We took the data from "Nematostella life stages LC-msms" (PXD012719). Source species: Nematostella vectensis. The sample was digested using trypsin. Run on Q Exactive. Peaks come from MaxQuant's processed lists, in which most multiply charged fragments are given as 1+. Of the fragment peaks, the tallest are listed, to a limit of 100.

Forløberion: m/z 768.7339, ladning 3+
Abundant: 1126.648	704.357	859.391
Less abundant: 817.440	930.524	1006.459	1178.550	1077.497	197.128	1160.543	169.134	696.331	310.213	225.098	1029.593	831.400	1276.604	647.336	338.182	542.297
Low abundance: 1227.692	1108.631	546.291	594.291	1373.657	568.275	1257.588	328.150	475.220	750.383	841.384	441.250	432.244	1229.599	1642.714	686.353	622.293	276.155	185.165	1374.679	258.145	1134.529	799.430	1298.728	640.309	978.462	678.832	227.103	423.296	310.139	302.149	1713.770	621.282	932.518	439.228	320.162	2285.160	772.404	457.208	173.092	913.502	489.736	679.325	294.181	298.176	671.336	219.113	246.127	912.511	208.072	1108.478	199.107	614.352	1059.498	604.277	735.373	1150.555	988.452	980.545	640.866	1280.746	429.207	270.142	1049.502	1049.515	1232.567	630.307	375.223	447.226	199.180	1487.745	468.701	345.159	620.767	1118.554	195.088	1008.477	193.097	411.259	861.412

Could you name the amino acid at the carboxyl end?
That is lysine (K).

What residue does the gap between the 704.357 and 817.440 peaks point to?
The gap is 113.083, which matches leucine or isoleucine (L/I), residue mass 113.084.

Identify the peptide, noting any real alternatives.
SHLTEAGYFATPVLLGTNGVEK [confident]

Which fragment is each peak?
- 1126.648: y11
- 704.357: y7
- 859.391: b8
- 817.440: y8
- 930.524: y9
- 1006.459: b9
- 1178.550: b11
- 1077.497: b10
- 197.128: internal-PV
- 1160.543: b11-H2O
- 169.134: internal-PV-CO
- 696.331: b7
- 310.213: internal-PVL
- 225.098: b2
- 1029.593: y10
- 831.400: a8
- 647.336: y6
- 338.182: b3
- 1227.692: y12
- 1108.631: y11-H2O
- 546.291: y5
- 568.275: b5
- 1257.588: b12-H2O
- 841.384: b8-H2O
- 432.244: y4
- 686.353: y7-H2O
- 276.155: y2
- 1374.679: b13
- 258.145: y2-H2O
- 799.430: y8-H2O
- 1298.728: y13
- 978.462: a9
- 678.832: b13-H2O++
- 423.296: internal-PVLL
- 439.228: b4
- 320.162: b6++
- 173.092: internal-AT
- 913.502: y9-NH3
- 298.176: internal-TPV
- 219.113: internal-FA
- 912.511: y9-H2O
- 199.107: internal-TP
- 614.352: y12++
- 1059.498: b10-H2O
- 735.373: b14-H2O++
- 1150.555: a11
- 988.452: b9-H2O
- 640.866: y13-H2O++
- 270.142: internal-ATP
- 1049.502: a10
- 630.307: y6-NH3
- 375.223: y3
- 1487.745: b14
- 411.259: internal-TPVL